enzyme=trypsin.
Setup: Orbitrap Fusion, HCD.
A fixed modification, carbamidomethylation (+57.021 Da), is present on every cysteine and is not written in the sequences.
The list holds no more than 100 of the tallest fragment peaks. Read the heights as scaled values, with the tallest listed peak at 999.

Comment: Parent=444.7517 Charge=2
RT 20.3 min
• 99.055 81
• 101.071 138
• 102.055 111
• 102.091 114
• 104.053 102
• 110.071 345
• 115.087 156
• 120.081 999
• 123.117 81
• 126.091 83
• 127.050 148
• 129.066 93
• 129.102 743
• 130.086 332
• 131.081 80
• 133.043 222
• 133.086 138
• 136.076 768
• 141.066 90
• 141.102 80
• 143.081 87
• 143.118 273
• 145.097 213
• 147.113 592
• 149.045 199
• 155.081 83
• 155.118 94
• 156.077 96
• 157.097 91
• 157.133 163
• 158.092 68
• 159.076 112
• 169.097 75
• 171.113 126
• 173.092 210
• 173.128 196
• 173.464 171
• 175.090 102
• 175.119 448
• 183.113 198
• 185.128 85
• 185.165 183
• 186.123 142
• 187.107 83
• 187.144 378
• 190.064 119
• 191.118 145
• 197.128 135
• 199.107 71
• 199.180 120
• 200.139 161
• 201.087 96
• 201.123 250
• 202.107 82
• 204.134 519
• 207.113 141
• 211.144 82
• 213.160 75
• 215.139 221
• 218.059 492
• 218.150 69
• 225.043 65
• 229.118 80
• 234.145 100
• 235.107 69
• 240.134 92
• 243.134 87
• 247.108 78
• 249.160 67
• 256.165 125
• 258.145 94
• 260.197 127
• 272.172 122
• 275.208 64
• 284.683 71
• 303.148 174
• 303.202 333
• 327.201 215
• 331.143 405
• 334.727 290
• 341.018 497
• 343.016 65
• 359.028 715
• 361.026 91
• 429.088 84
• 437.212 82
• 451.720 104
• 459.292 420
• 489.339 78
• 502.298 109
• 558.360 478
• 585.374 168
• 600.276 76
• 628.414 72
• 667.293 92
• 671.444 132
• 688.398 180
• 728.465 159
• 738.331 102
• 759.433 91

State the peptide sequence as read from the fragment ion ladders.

Precursor record: m/z 444.7517 | charge 2+ | neutral mass 887.489 Da.

y ladder as read from the C-terminus, with water plus a proton (19.018) as the base:
y1 147.113: +128.095 = K
y2 204.134: +57.021 = G
y3 303.202: +99.068 = V
y 459.292: +156.090 = a gap that may be R, or G + V (this step gives no order)
y 558.360: +99.068 = V
y 671.444: +113.084 = L/I
y 728.465: +57.021 = G
Gap from the last y ion to MH+: 160.03 = C(+57.02)

The b ladder begins at 1.007 (a proton) and is read from the N-terminus:
b2 218.059: +217.052 = a gap that may be C(+57.02) + G (this step gives no order)
b3 331.143: +113.084 = L/I

These singly charged ions give only part of the sequence: CGLV(156.090 Da)VGK. Leu and Ile weigh the same, so both are written L.

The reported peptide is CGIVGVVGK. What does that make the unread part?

GV weighs 156.090, for the gap of 156.090.
Whole peptide: calculated 887.490 Da, measured 887.489.

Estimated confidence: confident
Fragment assignments:
129.10 y1-H2O
130.09 y1-NH3
133.04 a1
147.11 y1
186.12 y2-H2O
187.11 y2-NH3
190.06 a2
204.13 y2
218.06 b2
256.17 VGV internal
303.15 a3
303.20 y3
327.20 GIVG internal
331.14 b3
459.29 y5
558.36 y6
671.44 y7
728.47 y8